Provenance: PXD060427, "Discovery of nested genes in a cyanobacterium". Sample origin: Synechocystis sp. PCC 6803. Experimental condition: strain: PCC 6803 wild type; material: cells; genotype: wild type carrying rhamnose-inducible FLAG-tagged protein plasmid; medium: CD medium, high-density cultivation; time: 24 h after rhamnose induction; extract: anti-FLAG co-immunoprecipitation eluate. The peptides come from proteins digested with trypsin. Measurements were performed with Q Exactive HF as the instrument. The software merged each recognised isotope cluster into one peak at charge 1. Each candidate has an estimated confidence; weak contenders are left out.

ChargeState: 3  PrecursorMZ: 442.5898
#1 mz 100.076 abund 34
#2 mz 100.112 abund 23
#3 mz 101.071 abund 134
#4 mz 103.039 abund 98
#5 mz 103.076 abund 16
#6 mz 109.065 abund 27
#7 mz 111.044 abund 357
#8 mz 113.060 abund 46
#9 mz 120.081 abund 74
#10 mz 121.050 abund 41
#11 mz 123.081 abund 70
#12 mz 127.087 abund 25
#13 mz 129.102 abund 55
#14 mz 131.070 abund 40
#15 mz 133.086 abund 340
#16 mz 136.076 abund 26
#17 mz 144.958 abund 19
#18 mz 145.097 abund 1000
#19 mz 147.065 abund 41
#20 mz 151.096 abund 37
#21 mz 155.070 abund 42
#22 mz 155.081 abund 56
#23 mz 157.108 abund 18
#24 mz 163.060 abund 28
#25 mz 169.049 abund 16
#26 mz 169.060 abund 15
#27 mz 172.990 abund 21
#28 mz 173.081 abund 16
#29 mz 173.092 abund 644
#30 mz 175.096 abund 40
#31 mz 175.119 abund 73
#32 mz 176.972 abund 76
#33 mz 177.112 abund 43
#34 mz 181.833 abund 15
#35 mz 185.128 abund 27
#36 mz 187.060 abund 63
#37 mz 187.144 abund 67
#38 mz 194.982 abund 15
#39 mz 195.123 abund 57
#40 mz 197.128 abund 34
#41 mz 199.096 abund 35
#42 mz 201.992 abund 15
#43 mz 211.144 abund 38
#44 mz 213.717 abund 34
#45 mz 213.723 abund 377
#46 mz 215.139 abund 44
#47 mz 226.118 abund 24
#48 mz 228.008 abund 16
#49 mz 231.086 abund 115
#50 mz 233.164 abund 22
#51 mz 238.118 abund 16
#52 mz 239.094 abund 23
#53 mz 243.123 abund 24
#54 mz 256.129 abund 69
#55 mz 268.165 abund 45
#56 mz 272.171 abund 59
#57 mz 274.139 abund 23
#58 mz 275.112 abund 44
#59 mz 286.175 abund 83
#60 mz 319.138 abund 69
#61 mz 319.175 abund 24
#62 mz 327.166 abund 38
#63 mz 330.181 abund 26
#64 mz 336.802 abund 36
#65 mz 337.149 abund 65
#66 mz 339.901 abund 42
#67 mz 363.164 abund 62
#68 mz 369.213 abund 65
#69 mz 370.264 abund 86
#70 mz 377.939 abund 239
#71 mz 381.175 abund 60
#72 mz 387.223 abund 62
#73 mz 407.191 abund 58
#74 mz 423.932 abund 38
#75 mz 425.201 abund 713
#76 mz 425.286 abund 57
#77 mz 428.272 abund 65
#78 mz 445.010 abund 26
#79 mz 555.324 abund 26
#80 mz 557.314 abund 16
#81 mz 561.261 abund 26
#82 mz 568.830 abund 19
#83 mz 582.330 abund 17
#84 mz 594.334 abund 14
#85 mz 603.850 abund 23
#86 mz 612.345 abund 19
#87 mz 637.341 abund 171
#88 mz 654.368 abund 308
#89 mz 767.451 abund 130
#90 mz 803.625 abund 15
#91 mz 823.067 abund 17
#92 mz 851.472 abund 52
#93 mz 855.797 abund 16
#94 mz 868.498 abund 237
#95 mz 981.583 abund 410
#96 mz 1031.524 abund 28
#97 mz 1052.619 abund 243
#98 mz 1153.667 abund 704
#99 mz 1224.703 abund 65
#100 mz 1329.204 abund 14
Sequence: TATALTLPERPR (99%)
PTMs: none; Molecular formula: C57H100N18O18; Monoisotopic mass: 1324.7463 Da; Precursor error: +1.0 ppm; Matched intensity: 52%; Bond coverage: 11 of 11; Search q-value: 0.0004; Organism: Synechocystis sp.; Stretches of unproven order: none
Matched peaks: y1 = 175.119 | y2 = 272.171 | y3 = 428.272 | y4 = 557.314 | y5 = 654.368 | y6 = 767.451 | y7 = 868.498 | y8 = 981.583 | y9 = 1052.619 | y10 = 1153.667 | y11 = 1224.703 | b2 = 173.092 | b3 = 274.139 | y1-H2O = 157.108 | y5-NH3 = 637.341 | y5-NH3 2+ = 319.175 | y7-NH3 = 851.472 | y11-H2O 2+ = 603.850 | b2-H2O = 155.081 | b3-H2O = 256.129 | b4-H2O = 327.166 | a2 = 145.097 | int AL = 185.128 | int LT-CO = 187.144 | int LT-H2O = 197.128 | int LP = 211.144 | int LT = 215.139 | int TAL-H2O = 268.165 | int TAL = 286.175 | int TALT = 387.223